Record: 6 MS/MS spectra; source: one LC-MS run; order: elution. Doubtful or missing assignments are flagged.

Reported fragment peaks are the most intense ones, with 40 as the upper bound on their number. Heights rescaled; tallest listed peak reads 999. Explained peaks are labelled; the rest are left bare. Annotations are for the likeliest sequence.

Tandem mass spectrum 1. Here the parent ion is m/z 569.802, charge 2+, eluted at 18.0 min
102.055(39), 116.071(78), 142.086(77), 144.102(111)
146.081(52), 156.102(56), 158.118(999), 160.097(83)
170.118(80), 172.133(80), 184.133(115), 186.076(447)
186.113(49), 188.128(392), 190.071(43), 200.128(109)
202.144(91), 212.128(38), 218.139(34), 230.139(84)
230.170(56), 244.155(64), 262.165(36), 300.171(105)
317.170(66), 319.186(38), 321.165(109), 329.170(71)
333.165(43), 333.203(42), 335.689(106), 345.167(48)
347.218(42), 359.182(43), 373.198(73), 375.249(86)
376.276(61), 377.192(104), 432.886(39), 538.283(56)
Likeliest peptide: not identified

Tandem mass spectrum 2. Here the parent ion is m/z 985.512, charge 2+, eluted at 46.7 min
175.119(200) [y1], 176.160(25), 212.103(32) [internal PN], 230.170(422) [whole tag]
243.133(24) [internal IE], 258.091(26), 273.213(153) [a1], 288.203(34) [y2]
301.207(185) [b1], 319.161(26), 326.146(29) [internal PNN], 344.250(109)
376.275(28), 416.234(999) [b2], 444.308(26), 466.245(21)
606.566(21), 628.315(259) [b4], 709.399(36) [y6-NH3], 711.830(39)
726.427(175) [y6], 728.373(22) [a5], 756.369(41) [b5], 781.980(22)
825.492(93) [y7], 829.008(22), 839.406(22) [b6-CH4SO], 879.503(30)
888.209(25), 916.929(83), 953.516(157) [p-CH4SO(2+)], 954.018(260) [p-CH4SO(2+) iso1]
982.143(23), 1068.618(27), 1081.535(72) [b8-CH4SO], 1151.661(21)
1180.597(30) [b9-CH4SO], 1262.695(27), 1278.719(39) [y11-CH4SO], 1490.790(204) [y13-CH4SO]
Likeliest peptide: (+229.16)-ADPDQM(+15.99)IEVPNNIIR
Assignment confidence: 0.99

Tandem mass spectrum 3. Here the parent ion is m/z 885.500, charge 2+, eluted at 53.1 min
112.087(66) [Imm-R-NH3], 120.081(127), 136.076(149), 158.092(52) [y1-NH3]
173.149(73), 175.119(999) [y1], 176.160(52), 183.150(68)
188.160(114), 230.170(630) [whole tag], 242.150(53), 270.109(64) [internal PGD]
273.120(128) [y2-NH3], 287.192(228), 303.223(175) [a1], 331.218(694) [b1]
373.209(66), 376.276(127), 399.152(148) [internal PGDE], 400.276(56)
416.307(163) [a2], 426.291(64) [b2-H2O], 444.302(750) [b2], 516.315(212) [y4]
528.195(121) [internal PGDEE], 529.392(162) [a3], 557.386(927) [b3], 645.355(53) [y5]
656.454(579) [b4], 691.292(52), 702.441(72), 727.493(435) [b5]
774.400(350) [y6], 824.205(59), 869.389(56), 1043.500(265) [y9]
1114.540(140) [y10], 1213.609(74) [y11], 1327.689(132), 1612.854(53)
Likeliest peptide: (+229.16)-TLLVAPGDEELLDR
Assignment confidence: 0.99

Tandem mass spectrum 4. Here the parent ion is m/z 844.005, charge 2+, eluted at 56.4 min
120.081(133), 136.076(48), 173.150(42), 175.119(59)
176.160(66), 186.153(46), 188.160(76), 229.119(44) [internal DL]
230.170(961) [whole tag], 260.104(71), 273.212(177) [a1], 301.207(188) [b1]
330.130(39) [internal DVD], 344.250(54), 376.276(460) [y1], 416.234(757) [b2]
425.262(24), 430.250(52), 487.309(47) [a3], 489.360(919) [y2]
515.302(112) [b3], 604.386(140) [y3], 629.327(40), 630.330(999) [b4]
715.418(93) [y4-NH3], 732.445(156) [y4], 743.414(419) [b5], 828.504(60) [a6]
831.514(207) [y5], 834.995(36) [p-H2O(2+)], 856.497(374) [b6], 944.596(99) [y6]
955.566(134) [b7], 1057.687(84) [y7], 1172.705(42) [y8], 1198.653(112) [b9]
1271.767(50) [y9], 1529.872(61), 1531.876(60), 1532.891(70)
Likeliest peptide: (+229.16)-ADVDLIVQDLK(+229.16)
Assignment confidence: 0.99

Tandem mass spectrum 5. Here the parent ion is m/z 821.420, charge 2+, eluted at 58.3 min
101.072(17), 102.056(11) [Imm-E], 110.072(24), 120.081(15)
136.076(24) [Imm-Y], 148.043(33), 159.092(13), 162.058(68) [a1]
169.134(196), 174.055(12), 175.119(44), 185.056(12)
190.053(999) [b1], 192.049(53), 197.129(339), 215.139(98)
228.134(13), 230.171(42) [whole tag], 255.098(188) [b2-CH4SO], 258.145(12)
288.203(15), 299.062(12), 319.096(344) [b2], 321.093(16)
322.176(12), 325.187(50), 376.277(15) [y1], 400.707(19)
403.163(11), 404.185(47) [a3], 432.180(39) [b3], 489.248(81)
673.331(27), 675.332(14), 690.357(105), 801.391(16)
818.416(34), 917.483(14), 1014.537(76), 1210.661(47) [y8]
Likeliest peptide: (+42.01)-M(+15.99)ELSADYLREK(+229.16)
Assignment confidence: 0.45
Other candidates: (+229.16)-FC(+57.02)STVANDVMLR (0.25)
More than one sequence is compatible with the scan.

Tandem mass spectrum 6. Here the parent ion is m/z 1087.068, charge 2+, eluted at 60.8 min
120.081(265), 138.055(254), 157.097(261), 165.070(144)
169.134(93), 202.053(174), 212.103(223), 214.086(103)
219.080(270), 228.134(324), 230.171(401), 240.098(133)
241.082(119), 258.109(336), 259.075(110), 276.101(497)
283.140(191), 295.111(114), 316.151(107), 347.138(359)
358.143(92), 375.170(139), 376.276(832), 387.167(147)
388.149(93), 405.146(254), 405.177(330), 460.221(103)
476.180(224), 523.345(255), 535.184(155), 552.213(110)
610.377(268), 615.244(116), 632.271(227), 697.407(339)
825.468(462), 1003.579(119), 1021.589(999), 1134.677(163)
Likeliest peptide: no peptide assigned

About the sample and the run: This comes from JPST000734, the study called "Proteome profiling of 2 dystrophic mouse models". The material is from Mus musculus. Muscle cryosections lysed in SDS, filter-aided digestion with trypsin, TMT10plex labelling, IPG-IEF pH 3.7-4.9 peptide fractionation; nanoLC C18 with DMSO/formic acid gradient, Q Exactive data-dependent top-5 HCD. Recorded for this sample: strain: C57BL/6 background; material: tibialis anterior muscle; health: mixed: healthy and Duchenne muscular dystrophy models; time: 80 weeks of age; multiplexed genotypes: wild type, mdx, mdx52 (3 mice each); fraction: IEF fraction 13. Protein cleavage by trypsin. MS/MS on Q Exactive, fragmentation by HCD.